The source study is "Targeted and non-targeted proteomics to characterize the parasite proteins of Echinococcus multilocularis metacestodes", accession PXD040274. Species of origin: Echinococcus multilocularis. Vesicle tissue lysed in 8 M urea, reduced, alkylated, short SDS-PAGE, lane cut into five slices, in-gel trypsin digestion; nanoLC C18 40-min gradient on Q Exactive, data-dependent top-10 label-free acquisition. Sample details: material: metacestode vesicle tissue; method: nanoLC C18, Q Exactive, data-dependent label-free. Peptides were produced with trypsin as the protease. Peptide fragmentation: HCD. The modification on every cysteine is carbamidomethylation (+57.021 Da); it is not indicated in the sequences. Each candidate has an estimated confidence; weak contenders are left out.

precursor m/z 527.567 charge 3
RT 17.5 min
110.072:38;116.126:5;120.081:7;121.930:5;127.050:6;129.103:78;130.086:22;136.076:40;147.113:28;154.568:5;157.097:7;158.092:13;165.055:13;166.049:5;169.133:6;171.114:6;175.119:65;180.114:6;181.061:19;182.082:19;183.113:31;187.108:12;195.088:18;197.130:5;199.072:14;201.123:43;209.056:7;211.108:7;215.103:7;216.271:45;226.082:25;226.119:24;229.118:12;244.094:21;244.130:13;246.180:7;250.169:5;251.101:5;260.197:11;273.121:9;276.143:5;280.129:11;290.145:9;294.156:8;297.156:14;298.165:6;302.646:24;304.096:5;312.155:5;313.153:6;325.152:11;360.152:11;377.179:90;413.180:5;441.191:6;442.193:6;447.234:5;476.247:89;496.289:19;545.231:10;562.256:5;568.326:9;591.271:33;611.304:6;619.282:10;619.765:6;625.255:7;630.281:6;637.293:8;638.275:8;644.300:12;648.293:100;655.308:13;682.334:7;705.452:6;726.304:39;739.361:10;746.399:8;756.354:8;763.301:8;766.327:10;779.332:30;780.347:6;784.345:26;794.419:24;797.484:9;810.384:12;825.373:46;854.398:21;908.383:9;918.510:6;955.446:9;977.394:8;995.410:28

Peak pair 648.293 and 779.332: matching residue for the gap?
A residue mass of 131.040, that of methionine (M), matches the observed gap of 131.039.

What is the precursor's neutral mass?
That works out to 1579.679 Da: (m/z − 1.00728) × 3.

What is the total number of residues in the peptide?
A total of 14 residues.

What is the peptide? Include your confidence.
ENVDKSEMGDVSDR - 99%

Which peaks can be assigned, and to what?
648.29 is y6, 377.18 is y3, 476.25 is y4, 175.12 is y1, 591.27 is y5, 779.33 is y7, 995.41 is y9, 784.35 is b7-H2O, 226.08 is b2-H2O, 244.09 is b2, 655.31 is b6-H2O, 158.09 is y1-NH3, 360.15 is y3-NH3, 325.15 is b3-H2O, 273.12 is y2-NH3, 290.15 is y2, 908.38 is y8, 977.39 is y9-H2O, 619.77 is y11++, 630.28 is y6-H2O, 304.10 is internal-MGD, 562.26 is y10++
Probable co-eluting peptide: HGVM[Oxidation]IGAQVK (2+), giving 147.11 is y1, 195.09 is b2, 246.18 is y2, 294.16 is b3, 441.19 is b4, 682.33 is b7, 918.51 is y9